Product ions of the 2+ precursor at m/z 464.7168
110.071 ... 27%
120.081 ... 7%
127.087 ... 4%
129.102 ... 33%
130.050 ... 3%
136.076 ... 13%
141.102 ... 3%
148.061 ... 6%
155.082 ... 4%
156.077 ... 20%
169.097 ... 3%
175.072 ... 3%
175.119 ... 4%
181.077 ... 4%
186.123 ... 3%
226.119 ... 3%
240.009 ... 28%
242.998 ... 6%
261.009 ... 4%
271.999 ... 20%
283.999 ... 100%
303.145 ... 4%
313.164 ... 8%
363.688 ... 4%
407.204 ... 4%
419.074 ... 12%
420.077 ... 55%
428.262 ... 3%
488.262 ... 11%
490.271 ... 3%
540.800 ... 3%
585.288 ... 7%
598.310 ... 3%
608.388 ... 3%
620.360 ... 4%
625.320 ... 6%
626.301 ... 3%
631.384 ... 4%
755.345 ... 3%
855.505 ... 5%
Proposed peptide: DSTHGKFH (very high)
Chemical formula: C40H57N13O13; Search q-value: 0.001; Species: Homo sapiens; Stretches of unproven order: G5-K6
Ions assigned:
110.071 → Imm-H
120.081 → Imm-F
156.077 → y1
175.072 → a2
303.145 → y2
313.164 → y5^2+
363.688 → y6^2+
407.204 → y7^2+
488.262 → y4
625.320 → y5
755.345 → b7-H2O

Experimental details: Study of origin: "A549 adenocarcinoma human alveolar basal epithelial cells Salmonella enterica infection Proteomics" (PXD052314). The study covers Escherichia coli and Homo sapiens. These peptides were analyzed without prior protease digestion. The fragmentation method was HCD, and the measurements were made on Orbitrap Exploris 480.